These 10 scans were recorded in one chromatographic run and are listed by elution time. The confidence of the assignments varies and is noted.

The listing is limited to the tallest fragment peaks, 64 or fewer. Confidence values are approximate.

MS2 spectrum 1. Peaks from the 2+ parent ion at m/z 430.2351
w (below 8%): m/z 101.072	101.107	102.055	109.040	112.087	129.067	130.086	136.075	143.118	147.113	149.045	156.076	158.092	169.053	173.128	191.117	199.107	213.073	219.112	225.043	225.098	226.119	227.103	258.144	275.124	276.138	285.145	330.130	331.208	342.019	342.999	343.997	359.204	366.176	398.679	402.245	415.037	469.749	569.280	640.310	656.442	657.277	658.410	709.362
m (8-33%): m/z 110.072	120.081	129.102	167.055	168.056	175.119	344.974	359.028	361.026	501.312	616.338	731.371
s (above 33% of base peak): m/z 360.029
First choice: KDDVAVGR - very likely, 90%
Bonds covered: 6 of 7 | Measured neutral mass: 858.456 Da
Interpreted peaks: 175.12 is y1; 331.21 is y3; 402.25 is y4; 501.31 is y5; 616.34 is y6; 731.37 is y7; 158.09 is y1-NH3; 226.12 is b2-H2O; 227.10 is b2-NH3; 101.11 is a1; 112.09 is imm R-NH3

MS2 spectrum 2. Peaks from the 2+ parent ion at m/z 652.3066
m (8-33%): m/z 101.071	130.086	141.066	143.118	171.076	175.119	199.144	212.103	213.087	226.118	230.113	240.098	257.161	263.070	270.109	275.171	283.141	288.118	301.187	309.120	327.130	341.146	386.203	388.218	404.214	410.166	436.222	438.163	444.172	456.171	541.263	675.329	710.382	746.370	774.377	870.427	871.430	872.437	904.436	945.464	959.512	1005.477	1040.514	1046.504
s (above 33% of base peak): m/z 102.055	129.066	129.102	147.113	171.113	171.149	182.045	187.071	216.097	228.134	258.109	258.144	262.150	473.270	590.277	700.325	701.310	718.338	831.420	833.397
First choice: AGETNIQGEEQK - near certain, 99%
Bonds covered: 9 of 11 | Measured neutral mass: 1302.599 Da
Interpreted peaks: 147.11 is y1; 275.17 is y2; 404.21 is y3; 590.28 is y5; 718.34 is y6; 831.42 is y7; 945.46 is y8; 1046.50 is y9; 129.07 is b2; 258.11 is b3; 129.10 is y1-H2O; 130.09 is y1-NH3; 257.16 is y2-H2O; 258.14 is y2-NH3; 386.20 is y3-H2O; 700.33 is y6-H2O; 701.31 is y6-NH3; 240.10 is b3-H2O; 341.15 is b4-H2O; 456.17 is b5-NH3; 101.07 is a2; 230.11 is a3; 270.11 is GET-H2O internal; 288.12 is GET internal; 444.17 is QGEE internal; 102.06 is imm E

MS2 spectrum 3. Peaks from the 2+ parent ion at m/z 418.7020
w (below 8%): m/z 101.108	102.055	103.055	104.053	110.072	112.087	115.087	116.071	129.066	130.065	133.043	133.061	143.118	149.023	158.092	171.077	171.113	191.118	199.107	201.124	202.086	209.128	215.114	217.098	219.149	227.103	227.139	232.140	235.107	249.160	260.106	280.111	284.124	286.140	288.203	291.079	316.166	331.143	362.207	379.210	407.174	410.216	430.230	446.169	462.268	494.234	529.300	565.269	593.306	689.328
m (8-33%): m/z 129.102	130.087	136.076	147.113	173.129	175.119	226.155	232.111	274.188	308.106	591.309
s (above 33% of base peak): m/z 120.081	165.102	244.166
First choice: FC(cam)VADPK - near certain, 98%
Bonds covered: 5 of 6 | Measured neutral mass: 835.389 Da
Interpreted peaks: 147.11 is y1; 244.17 is y2; 430.23 is y4; 529.30 is y5; 689.33 is y6; 308.11 is b2; 407.17 is b3; 129.10 is y1-H2O; 130.09 is y1-NH3; 226.16 is y2-H2O; 227.14 is y2-NH3; 280.11 is a2; 143.12 is VA-CO internal; 171.11 is VA internal; 232.11 is C(cam)V-CO internal; 260.11 is C(cam)V internal; 284.12 is ADP internal; 286.14 is VAD internal; 331.14 is C(cam)VA internal; 446.17 is C(cam)VAD internal; 101.11 is imm K; 120.08 is imm F; 133.04 is imm C(cam)

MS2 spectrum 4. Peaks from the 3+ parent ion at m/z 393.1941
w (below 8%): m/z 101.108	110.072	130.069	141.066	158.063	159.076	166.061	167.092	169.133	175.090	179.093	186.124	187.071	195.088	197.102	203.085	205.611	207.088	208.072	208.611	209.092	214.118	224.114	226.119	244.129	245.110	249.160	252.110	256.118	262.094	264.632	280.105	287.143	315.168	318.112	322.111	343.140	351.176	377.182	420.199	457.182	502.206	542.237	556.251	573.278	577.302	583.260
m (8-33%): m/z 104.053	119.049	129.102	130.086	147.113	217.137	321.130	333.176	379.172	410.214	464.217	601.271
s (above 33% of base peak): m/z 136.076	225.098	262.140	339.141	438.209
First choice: SHNVYIMADK - near certain, 99%
Bonds covered: 8 of 9 | Organism: Aequorea victoria | Measured neutral mass: 1176.560 Da
Interpreted peaks: 147.11 is y1; 262.14 is y2; 333.18 is y3; 167.09 is y3++; 464.22 is y4; 577.30 is y5; 225.10 is b2; 339.14 is b3; 438.21 is b4; 601.27 is b5; 129.10 is y1-H2O; 130.09 is y1-NH3; 244.13 is y2-H2O; 245.11 is y2-NH3; 315.17 is y3-H2O; 207.09 is b2-H2O; 321.13 is b3-H2O; 322.11 is b3-NH3; 420.20 is b4-H2O; 583.26 is b5-H2O; 197.10 is a2; 410.21 is a4; 573.28 is a5; 159.08 is AD-CO internal; 175.09 is MA-CO internal; 186.12 is NV-CO internal; 187.07 is AD internal; 203.09 is MA internal; 214.12 is NV internal; 224.11 is HN-CO internal; 252.11 is HN internal; 318.11 is MAD internal; 351.18 is HNV internal; 377.18 is NVY internal; 101.11 is imm K; 104.05 is imm M; 110.07 is imm H; 136.08 is imm Y

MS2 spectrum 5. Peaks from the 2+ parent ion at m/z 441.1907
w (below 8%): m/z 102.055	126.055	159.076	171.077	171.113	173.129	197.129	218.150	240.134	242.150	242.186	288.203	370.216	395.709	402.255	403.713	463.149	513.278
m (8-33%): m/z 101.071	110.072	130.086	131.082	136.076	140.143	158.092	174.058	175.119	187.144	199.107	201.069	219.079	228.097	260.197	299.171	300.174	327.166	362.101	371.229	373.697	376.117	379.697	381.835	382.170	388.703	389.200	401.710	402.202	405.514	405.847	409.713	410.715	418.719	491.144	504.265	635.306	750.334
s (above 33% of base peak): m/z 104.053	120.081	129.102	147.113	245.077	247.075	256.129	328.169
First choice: MDMDEIK - near certain, 98%
Bonds covered: 5 of 6 | Measured neutral mass: 880.367 Da
Interpreted peaks: 147.11 is y1; 260.20 is y2; 504.27 is y4; 635.31 is y5; 750.33 is y6; 247.08 is b2; 129.10 is y1-H2O; 130.09 is y1-NH3; 242.19 is y2-H2O; 371.23 is y3-H2O; 219.08 is a2; 362.10 is DMD internal; 376.12 is MDE internal; 491.14 is DMDE internal; 102.06 is imm E; 104.05 is imm M

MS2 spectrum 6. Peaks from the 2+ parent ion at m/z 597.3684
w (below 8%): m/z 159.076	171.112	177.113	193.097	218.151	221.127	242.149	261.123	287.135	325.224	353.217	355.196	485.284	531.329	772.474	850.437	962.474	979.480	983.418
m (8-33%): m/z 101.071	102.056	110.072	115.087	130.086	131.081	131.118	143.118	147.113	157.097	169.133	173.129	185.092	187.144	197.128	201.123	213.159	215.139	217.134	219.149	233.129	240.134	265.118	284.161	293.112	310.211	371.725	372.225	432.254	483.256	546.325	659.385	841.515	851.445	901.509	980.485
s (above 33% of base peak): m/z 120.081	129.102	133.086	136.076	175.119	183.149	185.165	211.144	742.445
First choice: AAPIVPVSAQLK - likely, 75%
Measured neutral mass: 1192.722 Da
Interpreted peaks: 147.11 is y1; 546.33 is y5; 742.45 is y7; 371.73 is y7++; 841.52 is y8; 240.13 is b3; 353.22 is b4; 129.10 is y1-H2O; 130.09 is y1-NH3; 531.33 is b6-H2O; 115.09 is a2; 325.22 is a4; 101.07 is imm Q

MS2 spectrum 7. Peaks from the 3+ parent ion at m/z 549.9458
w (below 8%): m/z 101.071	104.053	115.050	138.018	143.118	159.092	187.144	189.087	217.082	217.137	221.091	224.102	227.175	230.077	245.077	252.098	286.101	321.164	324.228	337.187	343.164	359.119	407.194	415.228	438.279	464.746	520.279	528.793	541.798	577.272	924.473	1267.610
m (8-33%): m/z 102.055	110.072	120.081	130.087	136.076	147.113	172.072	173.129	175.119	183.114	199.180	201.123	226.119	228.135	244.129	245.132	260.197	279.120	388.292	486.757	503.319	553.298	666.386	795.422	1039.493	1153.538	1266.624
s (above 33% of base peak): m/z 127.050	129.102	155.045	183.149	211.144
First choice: GNPILNDEEYDKLK - near certain, 99%
Bonds covered: 11 of 13 | Measured neutral mass: 1646.816 Da
Interpreted peaks: 147.11 is y1; 260.20 is y2; 388.29 is y3; 503.32 is y4; 666.39 is y5; 795.42 is y6; 924.47 is y7; 1039.49 is y8; 1153.54 is y9; 577.27 is y9++; 1266.62 is y10; 172.07 is b2; 129.10 is y1-H2O; 130.09 is y1-NH3; 155.05 is b2-NH3; 252.10 is b3-NH3; 324.23 is PIL internal; 343.16 is LND internal; 359.12 is NDE internal; 407.19 is YDK internal; 520.28 is YDKL internal; 553.30 is PILND internal; 102.06 is imm E; 136.08 is imm Y

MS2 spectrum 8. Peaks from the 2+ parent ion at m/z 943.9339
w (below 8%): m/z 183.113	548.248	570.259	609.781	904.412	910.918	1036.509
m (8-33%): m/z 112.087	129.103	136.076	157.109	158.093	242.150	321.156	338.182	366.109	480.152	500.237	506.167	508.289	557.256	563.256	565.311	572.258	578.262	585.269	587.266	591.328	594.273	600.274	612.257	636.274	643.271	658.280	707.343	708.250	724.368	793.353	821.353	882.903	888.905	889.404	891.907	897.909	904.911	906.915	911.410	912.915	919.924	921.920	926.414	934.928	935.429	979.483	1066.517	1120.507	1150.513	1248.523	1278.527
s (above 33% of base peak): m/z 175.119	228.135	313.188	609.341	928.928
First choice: LNVGGNDISPSADTGLYR + a calcium ion in place of two protons (+37.947 Da) (site open) - very likely, 90%
Measured neutral mass: 1885.853 Da
Interpreted peaks: 175.12 is y1; 338.18 is y2; 508.29 is y4; 609.34 is y5; 724.37 is y6; 979.48 is y9; 1066.52 is y10; 228.14 is b2; 821.35 is b8; 1278.53 is b13; 157.11 is y1-H2O; 158.09 is y1-NH3; 321.16 is y2-NH3; 591.33 is y5-H2O; 707.34 is y6-NH3; 658.28 is y12-NH3++; 793.35 is a8; 934.93 is prec-H2O++; 935.43 is prec-NH3++; 112.09 is imm R-NH3; 136.08 is imm Y

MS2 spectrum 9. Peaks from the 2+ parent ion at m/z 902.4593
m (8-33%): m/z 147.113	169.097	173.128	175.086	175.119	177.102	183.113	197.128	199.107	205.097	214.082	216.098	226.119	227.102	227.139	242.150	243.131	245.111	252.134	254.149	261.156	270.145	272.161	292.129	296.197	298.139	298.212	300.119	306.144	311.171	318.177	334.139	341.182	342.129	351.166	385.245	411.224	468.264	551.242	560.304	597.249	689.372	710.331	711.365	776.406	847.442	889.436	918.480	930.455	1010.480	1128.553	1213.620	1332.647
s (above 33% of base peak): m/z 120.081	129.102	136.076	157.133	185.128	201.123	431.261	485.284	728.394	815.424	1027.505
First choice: AIISSGFTPDSPAELGNK - near certain, 99%
Bonds covered: 14 of 17 | Measured neutral mass: 1802.904 Da
Interpreted peaks: 147.11 is y1; 261.16 is y2; 318.18 is y3; 431.26 is y4; 560.30 is y5; 728.39 is y7; 815.42 is y8; 930.46 is y9; 1027.51 is y10; 1128.55 is y11; 1332.65 is y13; 185.13 is b2; 298.21 is b3; 385.25 is b4; 129.10 is y1-H2O; 711.37 is y7-NH3; 1010.48 is y10-NH3; 157.13 is a2; 169.10 is PA internal; 173.13 is IS-CO internal; 177.10 is GF-CO internal; 183.11 is IS-H2O internal; 199.11 is TP internal; 201.12 is IS internal; 205.10 is GF internal; 243.13 is EL internal; 292.13 is SGF internal; 298.14 is PAE internal; 300.12 is PDS internal; 306.14 is GFT internal; 411.22 is PAEL internal; 597.25 is PDSPAE internal; 120.08 is imm F

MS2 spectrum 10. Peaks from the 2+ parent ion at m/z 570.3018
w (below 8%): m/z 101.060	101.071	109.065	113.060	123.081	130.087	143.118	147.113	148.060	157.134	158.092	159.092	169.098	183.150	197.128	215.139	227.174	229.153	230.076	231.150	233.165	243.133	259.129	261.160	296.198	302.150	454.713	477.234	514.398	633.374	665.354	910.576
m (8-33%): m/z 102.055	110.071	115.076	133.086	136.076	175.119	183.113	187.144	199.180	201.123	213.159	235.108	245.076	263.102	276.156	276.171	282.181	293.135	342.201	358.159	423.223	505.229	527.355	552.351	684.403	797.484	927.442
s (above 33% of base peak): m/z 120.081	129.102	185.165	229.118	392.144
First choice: LVFDEIFKE - likely, 70%
Measured neutral mass: 1138.589 Da
Interpreted peaks: 148.06 is y1; 276.16 is y2; 423.22 is y3; 665.35 is y5; 927.44 is y7; 213.16 is b2; 259.13 is y2-NH3; 185.17 is a2; 358.16 is DEI internal; 392.14 is FDE internal; 505.23 is FDEI internal; 102.06 is imm E; 120.08 is imm F

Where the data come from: Organism: Arabidopsis thaliana. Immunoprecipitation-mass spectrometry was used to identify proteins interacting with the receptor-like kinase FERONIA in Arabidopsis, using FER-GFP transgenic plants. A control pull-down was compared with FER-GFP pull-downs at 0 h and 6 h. The protease used was trypsin. The instrument in this experiment was Q Exactive Plus; ions were fragmented by HCD.